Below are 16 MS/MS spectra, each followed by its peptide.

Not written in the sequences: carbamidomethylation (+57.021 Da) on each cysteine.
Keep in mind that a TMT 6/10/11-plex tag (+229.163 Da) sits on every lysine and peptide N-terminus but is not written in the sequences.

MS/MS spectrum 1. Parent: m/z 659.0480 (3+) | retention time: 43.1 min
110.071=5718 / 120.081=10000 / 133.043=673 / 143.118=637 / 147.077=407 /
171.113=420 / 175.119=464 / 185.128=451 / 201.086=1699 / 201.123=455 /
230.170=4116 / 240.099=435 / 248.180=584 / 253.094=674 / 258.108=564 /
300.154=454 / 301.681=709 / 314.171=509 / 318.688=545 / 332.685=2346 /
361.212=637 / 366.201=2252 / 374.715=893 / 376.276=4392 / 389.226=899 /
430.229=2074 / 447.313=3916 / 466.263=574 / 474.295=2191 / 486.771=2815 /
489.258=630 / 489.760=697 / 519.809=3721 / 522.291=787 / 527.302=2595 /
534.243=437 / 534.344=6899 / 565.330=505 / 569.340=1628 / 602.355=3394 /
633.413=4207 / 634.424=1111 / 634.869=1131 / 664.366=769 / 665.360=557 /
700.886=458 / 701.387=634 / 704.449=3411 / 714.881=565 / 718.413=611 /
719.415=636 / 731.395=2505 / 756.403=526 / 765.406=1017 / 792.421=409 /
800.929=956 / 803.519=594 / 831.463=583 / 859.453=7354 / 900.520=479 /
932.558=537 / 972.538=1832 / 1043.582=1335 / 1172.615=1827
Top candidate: MLQEQLAEVAVSAK (high)
Annotation: internal-VA-CO (143.118); internal-VA (171.113); internal-LA (185.128); internal-AE (201.086); cleaved tag (230.170); internal-QE-H2O (240.099); internal-QE (258.108); internal-AEV (300.154); internal-LAE (314.171); b1 (361.212); y1 (376.276); y2 (447.313); b2 (474.295); y3 (534.344); b3 (602.355); y4 (633.413); y5 (704.449); b4 (731.395); y6 (803.519); a5 (831.463); b5 (859.453); y7 (932.558); b6 (972.538); b7 (1043.582); b8 (1172.615)

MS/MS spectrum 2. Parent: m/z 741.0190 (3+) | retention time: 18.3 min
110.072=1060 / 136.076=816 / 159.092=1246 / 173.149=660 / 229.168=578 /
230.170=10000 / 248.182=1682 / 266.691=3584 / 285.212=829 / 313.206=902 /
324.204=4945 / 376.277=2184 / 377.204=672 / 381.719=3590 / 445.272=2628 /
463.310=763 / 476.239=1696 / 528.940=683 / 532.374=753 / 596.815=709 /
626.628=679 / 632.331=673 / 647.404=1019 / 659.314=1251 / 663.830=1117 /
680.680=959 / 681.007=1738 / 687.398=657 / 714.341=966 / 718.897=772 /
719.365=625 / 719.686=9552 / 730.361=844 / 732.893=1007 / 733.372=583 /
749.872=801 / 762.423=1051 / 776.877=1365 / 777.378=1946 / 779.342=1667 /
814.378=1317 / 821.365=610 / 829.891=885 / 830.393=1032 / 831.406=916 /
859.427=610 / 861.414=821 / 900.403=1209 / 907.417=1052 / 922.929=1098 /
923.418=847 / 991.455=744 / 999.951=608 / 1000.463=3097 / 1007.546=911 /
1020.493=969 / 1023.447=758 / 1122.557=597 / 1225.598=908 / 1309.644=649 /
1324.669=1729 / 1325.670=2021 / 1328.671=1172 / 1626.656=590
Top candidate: M[Oxidation]WCATTANYDDDRK (high)
Annotation: Imm-Y (136.076); Imm-W (159.092); cleaved tag (230.170); y2(2+) (266.691); y3(2+) (324.204); y1 (376.277); b1 (377.204); y4(2+) (381.719); y2 (532.374); y3 (647.404); b3-CH4SO (659.314); y9(2+) (663.830); y10(2+) (714.341); precursor-CH4SO(3+) (719.686); y11(2+) (749.872); y4 (762.423); y12-NH3(2+) (821.365); y12(2+) (829.891); y12(2+)+i (830.393); b5-CH4SO (831.406); y13(2+) (922.929); y8 (1225.598); y9-NH3 (1309.644)

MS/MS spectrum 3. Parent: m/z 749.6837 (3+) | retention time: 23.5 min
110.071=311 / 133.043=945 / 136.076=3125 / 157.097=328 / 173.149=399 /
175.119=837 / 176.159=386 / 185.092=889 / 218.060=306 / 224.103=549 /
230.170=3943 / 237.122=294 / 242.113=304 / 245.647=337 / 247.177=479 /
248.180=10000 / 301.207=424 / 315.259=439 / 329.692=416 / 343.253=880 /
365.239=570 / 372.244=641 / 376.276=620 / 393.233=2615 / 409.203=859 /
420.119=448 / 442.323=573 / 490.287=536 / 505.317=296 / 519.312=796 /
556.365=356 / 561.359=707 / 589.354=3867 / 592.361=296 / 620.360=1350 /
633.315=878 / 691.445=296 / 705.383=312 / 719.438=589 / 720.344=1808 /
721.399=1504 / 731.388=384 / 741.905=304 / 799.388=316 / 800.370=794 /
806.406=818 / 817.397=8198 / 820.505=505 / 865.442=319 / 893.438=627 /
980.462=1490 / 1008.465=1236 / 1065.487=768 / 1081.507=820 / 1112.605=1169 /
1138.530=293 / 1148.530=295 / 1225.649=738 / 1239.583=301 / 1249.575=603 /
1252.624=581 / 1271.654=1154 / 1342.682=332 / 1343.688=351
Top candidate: YPVCGSDGTTYPSGCQLR (high)
Annotation: Imm-C(cam) (133.043); Imm-Y (136.076); internal-PS-CO (157.097); y1 (175.119); internal-PS (185.092); internal-CG (218.060); internal-PSG-H2O (224.103); cleaved tag (230.170); internal-PSG (242.113); a1 (365.239); b1 (393.233); y7(2+) (409.203); internal-CGSD (420.119); b2 (490.287); a3 (561.359); b3 (589.354); y5 (633.315); y6 (720.344); y7-H2O (799.388); y7-NH3 (800.370); b5 (806.406); y7 (817.397); a6 (865.442); b6 (893.438); y8 (980.462); b7 (1008.465); b8 (1065.487); y9 (1081.507); b9-H2O (1148.530); y11 (1239.583); b10-H2O (1249.575)

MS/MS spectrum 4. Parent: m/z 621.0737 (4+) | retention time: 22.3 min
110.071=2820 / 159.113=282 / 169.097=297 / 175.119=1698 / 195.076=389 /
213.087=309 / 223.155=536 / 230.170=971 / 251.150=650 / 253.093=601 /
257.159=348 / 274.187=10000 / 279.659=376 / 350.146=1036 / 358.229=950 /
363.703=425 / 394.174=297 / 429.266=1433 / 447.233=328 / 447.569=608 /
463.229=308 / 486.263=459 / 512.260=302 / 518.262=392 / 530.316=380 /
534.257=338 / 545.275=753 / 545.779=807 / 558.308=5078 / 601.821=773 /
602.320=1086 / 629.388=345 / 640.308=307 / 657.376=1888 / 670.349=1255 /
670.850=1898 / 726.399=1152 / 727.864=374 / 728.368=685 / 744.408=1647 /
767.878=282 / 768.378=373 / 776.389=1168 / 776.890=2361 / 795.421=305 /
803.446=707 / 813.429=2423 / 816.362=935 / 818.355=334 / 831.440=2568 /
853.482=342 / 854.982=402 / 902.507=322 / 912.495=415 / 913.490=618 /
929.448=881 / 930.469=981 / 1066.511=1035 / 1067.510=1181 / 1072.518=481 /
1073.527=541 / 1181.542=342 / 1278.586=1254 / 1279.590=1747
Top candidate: QAEVSSVPDHLTSCVRPDVR (high)
Annotation: Imm-H (110.071); y1 (175.119); internal-PD (213.087); internal-HL-CO (223.155); cleaved tag (230.170); internal-HL (251.150); internal-DH (253.093); y2-NH3 (257.159); y2 (274.187); internal-PDH (350.146); b1 (358.229); b2 (429.266); y11(3+) (447.233); internal-PDHL (463.229); y4 (486.263); a3 (530.316); y9(2+) (545.275); y9(2+)+i (545.779); b3 (558.308); y10(2+) (601.821); y10(2+)+i (602.320); b4 (657.376); y11(2+) (670.349); y11(2+)+i (670.850); b5-H2O (726.399); y12(2+) (727.864); b5 (744.408); y13-NH3(2+) (767.878); y13-NH3(2+)+i (768.378); y13(2+) (776.389); a6 (803.446); b6-H2O (813.429); b6 (831.440); b7-H2O (912.495); b7-NH3 (913.490); y9-NH3 (1072.518); y9-NH3+i (1073.527)

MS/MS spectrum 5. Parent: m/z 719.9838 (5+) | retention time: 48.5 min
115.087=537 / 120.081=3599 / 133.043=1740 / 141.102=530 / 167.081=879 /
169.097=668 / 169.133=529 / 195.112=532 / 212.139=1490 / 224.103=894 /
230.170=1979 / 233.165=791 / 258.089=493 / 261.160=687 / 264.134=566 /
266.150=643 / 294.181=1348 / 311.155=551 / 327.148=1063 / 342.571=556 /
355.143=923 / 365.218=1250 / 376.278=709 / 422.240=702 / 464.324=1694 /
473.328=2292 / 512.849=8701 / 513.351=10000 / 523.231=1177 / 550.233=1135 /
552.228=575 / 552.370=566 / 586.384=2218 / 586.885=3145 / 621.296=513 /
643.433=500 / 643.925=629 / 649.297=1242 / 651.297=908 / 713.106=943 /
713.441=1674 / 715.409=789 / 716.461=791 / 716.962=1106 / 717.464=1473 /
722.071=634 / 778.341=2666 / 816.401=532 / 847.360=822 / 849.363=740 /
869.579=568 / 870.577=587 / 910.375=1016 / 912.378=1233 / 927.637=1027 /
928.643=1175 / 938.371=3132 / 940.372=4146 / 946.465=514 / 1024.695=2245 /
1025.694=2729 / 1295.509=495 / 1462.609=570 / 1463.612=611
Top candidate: CCVECPPCPAPPVAGPSVFLFPPKPK (fairly high)
Annotation: Imm-F (120.081); Imm-C(cam) (133.043); cleaved tag (230.170); internal-PAP (266.150); internal-PPV (294.181); internal-CPP (355.143); internal-APPV (365.218); y1 (376.278); internal-PPVAG (422.240); y4(2+) (464.324); y2 (473.328); y5(2+) (512.849); y5(2+)+i (513.351); internal-PPCPA (523.231); b2 (550.233); internal-PPK (552.370); y6(2+) (586.384); y6(2+)+i (586.885); b3 (649.297); y8(2+) (716.461); y8(2+)+i (716.962); y8(2+)+2i (717.464); b4 (778.341); a5 (910.375); y4 (927.637); y4+i (928.643); b5 (938.371); y5 (1024.695); y5+i (1025.694)

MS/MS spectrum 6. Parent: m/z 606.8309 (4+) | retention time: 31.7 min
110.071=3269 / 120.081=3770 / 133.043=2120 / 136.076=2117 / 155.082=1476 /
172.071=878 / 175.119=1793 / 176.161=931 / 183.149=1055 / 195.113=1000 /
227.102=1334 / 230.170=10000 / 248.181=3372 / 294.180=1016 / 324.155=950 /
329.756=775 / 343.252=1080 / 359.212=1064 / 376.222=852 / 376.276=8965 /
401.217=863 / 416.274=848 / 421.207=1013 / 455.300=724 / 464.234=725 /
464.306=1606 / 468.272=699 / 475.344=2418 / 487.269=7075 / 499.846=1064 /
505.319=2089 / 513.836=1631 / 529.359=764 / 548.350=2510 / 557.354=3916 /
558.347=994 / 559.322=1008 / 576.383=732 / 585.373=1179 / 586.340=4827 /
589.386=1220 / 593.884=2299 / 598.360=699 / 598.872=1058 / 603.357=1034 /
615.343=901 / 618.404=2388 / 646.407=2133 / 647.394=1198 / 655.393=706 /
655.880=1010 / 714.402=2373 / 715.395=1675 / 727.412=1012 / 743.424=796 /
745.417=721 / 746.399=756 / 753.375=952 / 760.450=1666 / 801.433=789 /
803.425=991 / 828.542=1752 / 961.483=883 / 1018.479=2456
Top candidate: EQVQSCGPPPELLNGNVK (high)
Annotation: Imm-C(cam) (133.043); cleaved tag (230.170); internal-PPE (324.155); b1 (359.212); y1 (376.276); internal-PPPE (421.207); y2 (475.344); b2 (487.269); a3 (558.347); b3 (586.340); y3 (589.386); y4 (646.407); y10(2+) (655.393); b4 (714.402); y5-NH3 (743.424); y5 (760.450); b5 (801.433); y13-H2O(2+) (803.425); b7 (1018.479)

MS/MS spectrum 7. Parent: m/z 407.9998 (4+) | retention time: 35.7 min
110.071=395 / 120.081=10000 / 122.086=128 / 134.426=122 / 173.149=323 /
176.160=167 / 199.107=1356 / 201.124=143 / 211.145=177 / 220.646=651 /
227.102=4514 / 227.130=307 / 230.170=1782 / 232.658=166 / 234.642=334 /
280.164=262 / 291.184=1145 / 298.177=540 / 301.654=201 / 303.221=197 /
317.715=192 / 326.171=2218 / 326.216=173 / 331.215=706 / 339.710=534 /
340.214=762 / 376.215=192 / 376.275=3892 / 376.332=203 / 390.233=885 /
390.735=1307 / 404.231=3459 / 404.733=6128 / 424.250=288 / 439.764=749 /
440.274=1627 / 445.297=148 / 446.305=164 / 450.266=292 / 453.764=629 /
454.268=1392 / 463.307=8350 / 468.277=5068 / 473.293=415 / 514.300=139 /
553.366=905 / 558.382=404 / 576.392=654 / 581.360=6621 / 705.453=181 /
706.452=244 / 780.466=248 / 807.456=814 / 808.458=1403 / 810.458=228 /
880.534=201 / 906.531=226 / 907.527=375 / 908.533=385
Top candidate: THLPEVFLSK (high)
Annotation: Imm-H (110.071); Imm-F (120.081); internal-PE-CO (199.107); internal-LS (201.124); internal-LP (211.145); internal-PE (227.102); cleaved tag (230.170); b2(2+) (234.642); b3(2+) (291.184); a1 (303.221); internal-PEV (326.171); b1 (331.215); b4(2+) (339.710); y1 (376.275); b5(2+) (404.231); y2-H2O (445.297); b2-H2O (450.266); b6(2+) (453.764); y2 (463.307); b2 (468.277); a3 (553.366); y3-H2O (558.382); y3 (576.392); b3 (581.360); y4-H2O (705.453); b5 (807.456); b6 (906.531)

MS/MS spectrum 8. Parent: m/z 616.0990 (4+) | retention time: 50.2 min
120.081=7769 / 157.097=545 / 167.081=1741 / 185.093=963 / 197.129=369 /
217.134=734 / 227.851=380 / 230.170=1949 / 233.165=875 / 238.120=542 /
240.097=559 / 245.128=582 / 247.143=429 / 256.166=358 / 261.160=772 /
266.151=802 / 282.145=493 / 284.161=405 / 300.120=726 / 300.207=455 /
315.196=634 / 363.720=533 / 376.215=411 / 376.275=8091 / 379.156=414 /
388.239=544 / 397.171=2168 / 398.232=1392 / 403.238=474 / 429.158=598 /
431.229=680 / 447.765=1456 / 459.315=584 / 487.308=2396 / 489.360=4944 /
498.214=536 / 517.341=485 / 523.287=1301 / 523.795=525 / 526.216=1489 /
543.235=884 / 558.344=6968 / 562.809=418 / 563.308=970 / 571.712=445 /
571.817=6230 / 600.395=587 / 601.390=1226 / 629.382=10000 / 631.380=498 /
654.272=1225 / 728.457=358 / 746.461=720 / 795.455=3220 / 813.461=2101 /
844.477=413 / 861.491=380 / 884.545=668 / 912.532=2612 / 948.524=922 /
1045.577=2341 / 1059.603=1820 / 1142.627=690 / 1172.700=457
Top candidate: GTVAAPSVFIFPPSDEQLK (high)
Annotation: Imm-F (120.081); internal-PS-CO (157.097); internal-PS-H2O (167.081); internal-PS (185.093); internal-FP-CO (217.134); cleaved tag (230.170); internal-FI-CO (233.165); internal-FP (245.128); internal-VF (247.143); internal-FI (261.160); internal-PSV-H2O (266.151); internal-PPS (282.145); internal-PSV (284.161); internal-PSD (300.120); y1 (376.275); b2 (388.239); internal-PPSD (397.171); internal-PSVF (431.229); a3 (459.315); b3 (487.308); y2 (489.360); y7(2+) (523.287); internal-PPSDE (526.216); b4 (558.344); y8-H2O(2+) (562.809); y8-NH3(2+) (563.308); y8(2+) (571.817); y3-NH3 (600.395); a5 (601.390); b5 (629.382); internal-PPSDEQ (654.272); y4-H2O (728.457); y4 (746.461); b7-H2O (795.455); b7 (813.461); y5 (861.491); a8 (884.545); b8 (912.532); y6 (948.524); y7 (1045.577); b9 (1059.603); y8 (1142.627); b10 (1172.700)

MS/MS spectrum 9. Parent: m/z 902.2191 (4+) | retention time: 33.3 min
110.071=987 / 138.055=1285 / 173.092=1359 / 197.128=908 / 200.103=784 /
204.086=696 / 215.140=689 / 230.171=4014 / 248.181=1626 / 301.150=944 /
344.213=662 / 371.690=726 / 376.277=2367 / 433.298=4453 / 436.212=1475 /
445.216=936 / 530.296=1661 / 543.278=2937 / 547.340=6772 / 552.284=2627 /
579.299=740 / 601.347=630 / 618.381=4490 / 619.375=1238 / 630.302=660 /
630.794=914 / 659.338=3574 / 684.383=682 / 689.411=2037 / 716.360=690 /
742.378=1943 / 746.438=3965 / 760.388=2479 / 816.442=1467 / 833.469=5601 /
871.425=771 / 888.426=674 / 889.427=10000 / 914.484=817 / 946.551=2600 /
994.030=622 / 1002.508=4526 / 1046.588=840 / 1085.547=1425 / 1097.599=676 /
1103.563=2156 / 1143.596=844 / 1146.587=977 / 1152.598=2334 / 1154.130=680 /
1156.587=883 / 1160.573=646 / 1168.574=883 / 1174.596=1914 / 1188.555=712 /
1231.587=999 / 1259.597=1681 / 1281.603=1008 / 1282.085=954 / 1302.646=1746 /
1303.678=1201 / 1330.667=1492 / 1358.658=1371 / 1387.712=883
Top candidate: NWETEITAQPDGGKTENCAVLSGAANGK (high)
Annotation: internal-TA (173.092); internal-IT-H2O (197.128); internal-AQ (200.103); internal-IT (215.140); cleaved tag (230.171); internal-TAQ (301.150); b1 (344.213); y1 (376.277); y2 (433.298); b2 (530.296); y3 (547.340); y4-NH3 (601.347); y4 (618.381); b3 (659.338); y5 (689.411); b4-H2O (742.378); y6 (746.438); b4 (760.388); y7-NH3 (816.442); y7 (833.469); b5-H2O (871.425); b5 (889.427); y8 (946.551); b6 (1002.508); b7-H2O (1085.547); b7 (1103.563); y19-H2O(2+) (1143.596); y19(2+) (1152.598); b8-H2O (1156.587); b8 (1174.596); b9 (1302.646); b20(2+) (1330.667)

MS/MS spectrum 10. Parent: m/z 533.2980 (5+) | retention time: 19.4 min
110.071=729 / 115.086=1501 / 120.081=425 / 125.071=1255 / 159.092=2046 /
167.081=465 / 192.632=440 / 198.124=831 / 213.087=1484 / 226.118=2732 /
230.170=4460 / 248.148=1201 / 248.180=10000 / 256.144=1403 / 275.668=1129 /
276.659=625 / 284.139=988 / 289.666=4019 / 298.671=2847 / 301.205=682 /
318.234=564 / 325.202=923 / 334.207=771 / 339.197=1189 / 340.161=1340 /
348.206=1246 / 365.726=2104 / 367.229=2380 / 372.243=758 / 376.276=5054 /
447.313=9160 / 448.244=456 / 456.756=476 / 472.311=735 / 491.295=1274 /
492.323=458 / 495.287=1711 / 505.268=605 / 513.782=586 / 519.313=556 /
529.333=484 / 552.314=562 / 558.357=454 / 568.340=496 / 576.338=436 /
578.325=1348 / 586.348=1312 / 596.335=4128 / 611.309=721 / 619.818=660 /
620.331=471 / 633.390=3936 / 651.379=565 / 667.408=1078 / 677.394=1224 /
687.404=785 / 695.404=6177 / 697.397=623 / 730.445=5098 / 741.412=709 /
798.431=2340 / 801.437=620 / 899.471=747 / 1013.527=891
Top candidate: HQTVPQNTGGKNPDPWAK (fairly high)
Annotation: Imm-H (110.071); Imm-W (159.092); internal-PQ-CO (198.124); internal-PD (213.087); internal-PQ (226.118); cleaved tag (230.170); b2(2+) (248.148); internal-PW-CO (256.144); internal-PW (284.139); b3-H2O(2+) (289.666); b3(2+) (298.671); b4-H2O(2+) (339.197); internal-PQN (340.161); b4(2+) (348.206); y4(2+) (365.726); b1 (367.229); y1 (376.276); y2 (447.313); internal-KN (472.311); b2 (495.287); internal-GKN (529.333); a3 (568.340); b3-H2O (578.325); internal-GGKN (586.348); b3 (596.335); y3 (633.390); a4 (667.408); b4-H2O (677.394); b4 (695.404); y4 (730.445)

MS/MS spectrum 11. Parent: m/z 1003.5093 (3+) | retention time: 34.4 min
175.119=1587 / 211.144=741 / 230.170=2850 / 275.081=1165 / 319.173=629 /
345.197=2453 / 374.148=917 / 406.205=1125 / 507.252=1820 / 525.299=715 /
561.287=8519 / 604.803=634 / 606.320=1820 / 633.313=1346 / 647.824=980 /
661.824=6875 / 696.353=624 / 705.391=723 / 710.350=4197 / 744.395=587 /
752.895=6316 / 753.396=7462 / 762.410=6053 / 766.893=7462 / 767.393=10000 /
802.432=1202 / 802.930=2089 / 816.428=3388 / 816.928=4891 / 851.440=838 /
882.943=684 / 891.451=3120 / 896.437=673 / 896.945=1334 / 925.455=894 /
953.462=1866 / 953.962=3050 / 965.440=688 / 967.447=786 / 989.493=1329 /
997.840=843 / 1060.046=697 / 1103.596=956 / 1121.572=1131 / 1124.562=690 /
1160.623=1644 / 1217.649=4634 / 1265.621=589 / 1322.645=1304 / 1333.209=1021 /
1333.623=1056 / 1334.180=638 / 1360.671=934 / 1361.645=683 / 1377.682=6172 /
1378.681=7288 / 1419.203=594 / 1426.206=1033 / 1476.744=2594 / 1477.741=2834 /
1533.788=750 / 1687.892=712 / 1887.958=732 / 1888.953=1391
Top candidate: DSCKGDSGGPLVCGGVLEGVVTSGSR (high)
Annotation: y1 (175.119); internal-PL (211.144); cleaved tag (230.170); internal-CGG (275.081); y3 (319.173); b1 (345.197); internal-VCGG (374.148); y4 (406.205); y5 (507.252); b6(2+) (561.287); b7(2+) (604.803); y6 (606.320); b8(2+) (633.313); b9(2+) (661.824); y7 (705.391); b10(2+) (710.350); y8-H2O (744.395); y8 (762.410); b11(2+) (766.893); b11(2+)+i (767.393); b12(2+) (816.428); b12(2+)+i (816.928); y9 (891.451); b13(2+) (896.437); b13(2+)+i (896.945); b15(2+) (953.462); b15(2+)+i (953.962); precursor-NH3(3+) (997.840); y11 (1103.596); b6 (1121.572); y12 (1160.623); y13 (1217.649); b8 (1265.621); b9 (1322.645); y14 (1377.682); y14+i (1378.681); y15 (1476.744); y15+i (1477.741); y20 (1887.958); y20+i (1888.953)

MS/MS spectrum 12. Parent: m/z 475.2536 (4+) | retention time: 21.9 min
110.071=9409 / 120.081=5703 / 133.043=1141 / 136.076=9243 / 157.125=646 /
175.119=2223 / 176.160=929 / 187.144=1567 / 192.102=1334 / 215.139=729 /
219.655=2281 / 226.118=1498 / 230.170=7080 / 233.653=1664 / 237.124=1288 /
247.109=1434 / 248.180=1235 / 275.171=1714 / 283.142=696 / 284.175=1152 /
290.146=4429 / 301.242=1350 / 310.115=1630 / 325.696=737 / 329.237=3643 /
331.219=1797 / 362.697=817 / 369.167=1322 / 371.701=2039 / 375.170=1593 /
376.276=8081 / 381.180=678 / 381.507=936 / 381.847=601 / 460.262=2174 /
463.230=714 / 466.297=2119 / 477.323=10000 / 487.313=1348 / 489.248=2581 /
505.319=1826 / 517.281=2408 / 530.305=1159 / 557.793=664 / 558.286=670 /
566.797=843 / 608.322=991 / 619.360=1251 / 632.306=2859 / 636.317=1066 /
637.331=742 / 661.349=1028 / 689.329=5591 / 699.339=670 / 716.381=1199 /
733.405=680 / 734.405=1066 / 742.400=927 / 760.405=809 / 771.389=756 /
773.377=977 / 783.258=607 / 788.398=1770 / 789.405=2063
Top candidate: TEGDGVYTLNNEK (high)
Annotation: Imm-Y (136.076); cleaved tag (230.170); b1 (331.219); y1 (376.276); b2 (460.262); y2-H2O (487.313); y2 (505.319); b3 (517.281); y3 (619.360); b4 (632.306); b5 (689.329); y4-NH3 (716.381); y4 (733.405); a6 (760.405); b6 (788.398)

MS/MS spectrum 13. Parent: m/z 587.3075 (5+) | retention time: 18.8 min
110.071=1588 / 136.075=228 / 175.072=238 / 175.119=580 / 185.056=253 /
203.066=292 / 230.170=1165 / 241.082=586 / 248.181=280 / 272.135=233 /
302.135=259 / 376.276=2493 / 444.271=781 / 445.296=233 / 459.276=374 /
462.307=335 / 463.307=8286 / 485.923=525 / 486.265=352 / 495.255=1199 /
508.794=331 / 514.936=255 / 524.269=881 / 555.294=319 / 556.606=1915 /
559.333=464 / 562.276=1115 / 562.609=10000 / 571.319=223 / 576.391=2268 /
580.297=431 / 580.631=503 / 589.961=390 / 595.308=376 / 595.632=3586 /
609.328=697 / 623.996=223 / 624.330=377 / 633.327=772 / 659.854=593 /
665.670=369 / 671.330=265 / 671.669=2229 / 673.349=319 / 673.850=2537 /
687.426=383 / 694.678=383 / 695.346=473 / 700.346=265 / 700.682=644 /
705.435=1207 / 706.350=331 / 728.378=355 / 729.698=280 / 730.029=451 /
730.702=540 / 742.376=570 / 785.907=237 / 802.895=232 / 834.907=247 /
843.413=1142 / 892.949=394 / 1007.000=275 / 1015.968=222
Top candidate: KANDESNEHSDVIDSQELSK (high)
Annotation: Imm-H (110.071); internal-SD-CO (175.072); internal-SD-H2O (185.056); internal-SD (203.066); cleaved tag (230.170); internal-SDV (302.135); y1 (376.276); b4(2+) (444.271); y2-H2O (445.296); y2 (463.307); b9(3+) (495.255); b5(2+) (508.794); b10(3+) (524.269); b11(3+) (562.609); y3 (576.391); b12(3+) (595.632); b7(2+) (609.328); b13(3+) (633.327); b14(3+) (671.669); y10-NH3(2+) (673.349); b8(2+) (673.850); y4-H2O (687.426); b15(3+) (700.682); y4 (705.435); b9(2+) (742.376); b10(2+) (785.907); b11-NH3(2+) (834.907); b11(2+) (843.413); b12(2+) (892.949); b14(2+) (1007.000)

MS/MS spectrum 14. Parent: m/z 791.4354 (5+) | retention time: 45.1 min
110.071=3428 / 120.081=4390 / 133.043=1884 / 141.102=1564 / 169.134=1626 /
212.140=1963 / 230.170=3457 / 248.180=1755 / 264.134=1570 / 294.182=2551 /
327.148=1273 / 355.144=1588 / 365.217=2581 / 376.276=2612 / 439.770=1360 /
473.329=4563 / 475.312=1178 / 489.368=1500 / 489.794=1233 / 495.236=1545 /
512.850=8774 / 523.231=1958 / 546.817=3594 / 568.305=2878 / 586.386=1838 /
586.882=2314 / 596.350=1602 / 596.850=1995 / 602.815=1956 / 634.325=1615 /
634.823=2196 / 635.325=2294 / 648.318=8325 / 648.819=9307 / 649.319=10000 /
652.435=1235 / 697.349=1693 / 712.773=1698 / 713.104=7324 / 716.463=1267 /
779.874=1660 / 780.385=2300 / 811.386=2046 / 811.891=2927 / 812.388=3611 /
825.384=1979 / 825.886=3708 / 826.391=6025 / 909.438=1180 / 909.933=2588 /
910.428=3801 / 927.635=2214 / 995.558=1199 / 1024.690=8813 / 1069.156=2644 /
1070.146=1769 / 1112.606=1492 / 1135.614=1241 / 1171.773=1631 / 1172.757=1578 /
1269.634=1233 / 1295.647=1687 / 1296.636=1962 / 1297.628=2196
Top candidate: KCCVECPPCPAPPVAGPSVFLFPPKPK (fairly high)
Annotation: Imm-F (120.081); Imm-C(cam) (133.043); cleaved tag (230.170); internal-PPV (294.182); internal-CPP (355.144); internal-APPV (365.217); y1 (376.276); y2 (473.329); y5(2+) (512.850); internal-PPCPA (523.231); b5(2+) (568.305); y6(2+) (586.386); y6(2+)+i (586.882); b6(2+) (648.318); b6(2+)+i (648.819); b6(2+)+2i (649.319); y16(3+) (712.773); y8(2+) (716.463); b9(2+) (825.384); b9(2+)+i (825.886); b9(2+)+2i (826.391); b11(2+) (909.438); y4 (927.635); y5 (1024.690); b5 (1135.614); y6 (1171.773); b6 (1295.647)

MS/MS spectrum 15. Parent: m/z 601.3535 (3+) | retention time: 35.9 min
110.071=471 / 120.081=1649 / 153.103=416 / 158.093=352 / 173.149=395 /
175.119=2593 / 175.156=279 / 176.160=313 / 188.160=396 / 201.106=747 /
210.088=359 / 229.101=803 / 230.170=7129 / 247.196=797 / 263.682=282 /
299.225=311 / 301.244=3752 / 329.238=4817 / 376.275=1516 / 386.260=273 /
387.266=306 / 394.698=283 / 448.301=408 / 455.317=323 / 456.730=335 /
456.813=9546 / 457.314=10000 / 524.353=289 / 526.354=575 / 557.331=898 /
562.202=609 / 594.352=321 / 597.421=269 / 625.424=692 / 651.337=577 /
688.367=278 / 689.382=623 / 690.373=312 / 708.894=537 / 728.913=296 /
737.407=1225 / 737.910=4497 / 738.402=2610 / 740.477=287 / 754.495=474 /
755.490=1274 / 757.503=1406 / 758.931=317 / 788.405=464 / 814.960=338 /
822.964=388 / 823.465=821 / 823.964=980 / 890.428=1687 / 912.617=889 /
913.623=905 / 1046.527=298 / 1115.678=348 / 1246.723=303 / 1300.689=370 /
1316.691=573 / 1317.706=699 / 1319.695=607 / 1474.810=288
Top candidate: VPMMSDPKAVLR (high)
Annotation: y1-NH3 (158.093); y1 (175.119); cleaved tag (230.170); a1 (301.244); b1 (329.238); y3 (387.266); y6-NH3(2+) (448.301); y6(2+) (456.813); y6(2+)+i (457.314); internal-PKA (526.354); b3 (557.331); internal-PMMSD (562.202); internal-PKAV (625.424); b4 (688.367); y11(2+) (737.407); b6 (890.428); y6 (912.617); y6+i (913.623)

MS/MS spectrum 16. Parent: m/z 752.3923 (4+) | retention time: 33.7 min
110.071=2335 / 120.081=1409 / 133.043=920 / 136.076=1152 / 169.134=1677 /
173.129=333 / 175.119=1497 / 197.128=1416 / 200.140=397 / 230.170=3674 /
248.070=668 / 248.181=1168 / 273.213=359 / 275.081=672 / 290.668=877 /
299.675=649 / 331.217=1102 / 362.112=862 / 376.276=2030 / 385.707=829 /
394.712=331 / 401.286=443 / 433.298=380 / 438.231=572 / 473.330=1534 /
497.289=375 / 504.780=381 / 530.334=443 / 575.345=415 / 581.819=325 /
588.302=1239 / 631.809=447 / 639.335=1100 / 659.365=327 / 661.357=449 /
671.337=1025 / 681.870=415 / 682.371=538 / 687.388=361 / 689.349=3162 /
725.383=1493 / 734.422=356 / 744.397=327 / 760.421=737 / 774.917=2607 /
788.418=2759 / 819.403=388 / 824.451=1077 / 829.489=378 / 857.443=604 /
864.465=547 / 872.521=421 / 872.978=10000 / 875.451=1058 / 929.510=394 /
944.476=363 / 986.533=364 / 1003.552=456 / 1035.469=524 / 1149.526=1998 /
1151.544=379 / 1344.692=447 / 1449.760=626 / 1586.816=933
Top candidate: TPCTVSCNIPVVSGKECEEIIR (high)
Annotation: Imm-C(cam) (133.043); internal-PV-CO (169.134); y1 (175.119); internal-PV (197.128); cleaved tag (230.170); internal-SC (248.070); internal-CN (275.081); b1 (331.217); internal-SCN (362.112); y3 (401.286); y4 (530.334); b3 (588.302); a4 (661.357); b4-H2O (671.337); y9(2+) (681.870); y9(2+)+i (682.371); b4 (689.349); y10(2+) (725.383); a5 (760.421); y11(2+) (774.917); b5 (788.418); y6 (819.403); y12(2+) (824.451); b6-H2O (857.443); y13-NH3(2+) (864.465); y13(2+) (872.978); b6 (875.451); y14(2+) (929.510); y15(2+) (986.533); b8 (1149.526); y10 (1449.760)

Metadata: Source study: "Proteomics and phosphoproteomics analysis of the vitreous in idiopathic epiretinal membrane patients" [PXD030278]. Sampled organism(s): Homo sapiens. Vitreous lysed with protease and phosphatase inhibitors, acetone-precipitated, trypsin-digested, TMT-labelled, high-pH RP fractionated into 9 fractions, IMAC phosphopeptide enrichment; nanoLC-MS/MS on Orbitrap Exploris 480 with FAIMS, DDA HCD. The sample: material: vitreous humor. The digesting enzyme was trypsin. The mass spectrometer used was Orbitrap Exploris 480, with HCD as the fragmentation method.